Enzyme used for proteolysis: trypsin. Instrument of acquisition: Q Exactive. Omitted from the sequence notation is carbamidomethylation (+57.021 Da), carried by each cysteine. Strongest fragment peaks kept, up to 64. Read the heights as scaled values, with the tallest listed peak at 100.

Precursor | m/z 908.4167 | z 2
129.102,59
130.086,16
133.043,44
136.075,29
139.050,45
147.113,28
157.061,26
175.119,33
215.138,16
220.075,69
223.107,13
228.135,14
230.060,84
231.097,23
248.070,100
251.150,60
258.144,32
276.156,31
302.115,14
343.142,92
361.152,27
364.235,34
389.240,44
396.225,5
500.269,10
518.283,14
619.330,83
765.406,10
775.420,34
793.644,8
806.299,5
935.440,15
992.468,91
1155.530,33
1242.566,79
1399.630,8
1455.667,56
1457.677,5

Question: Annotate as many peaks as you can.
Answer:
  147.113 y(1)
  276.156 y(2)
  389.240 y(3)
  518.283 y(4)
  619.330 y(5)
  775.420 y(7)
  935.440 y(8)
  992.468 y(9)
  1155.530 y(10)
  1242.566 y(11)
  1455.667 y(14)
  248.070 b(2)
  361.152 b(3)
  129.102 y(1)-H2O
  130.086 y(1)-NH3
  258.144 y(2)-H2O
  500.269 y(4)-H2O
  230.060 b(2)-H2O
  343.142 b(3)-H2O
  133.043 a(1)
  220.075 a(2)
  228.135 internal IGG
  231.097 internal TE
  136.075 immonium Y

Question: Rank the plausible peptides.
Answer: CSIGGVSYGCGVTEIEK [99%]

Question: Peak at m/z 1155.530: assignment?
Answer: m/z 1155.530, ion y(10), the last 10 residues (YGCGVTEIEK), charge 1+.

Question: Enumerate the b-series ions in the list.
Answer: b2 and b3.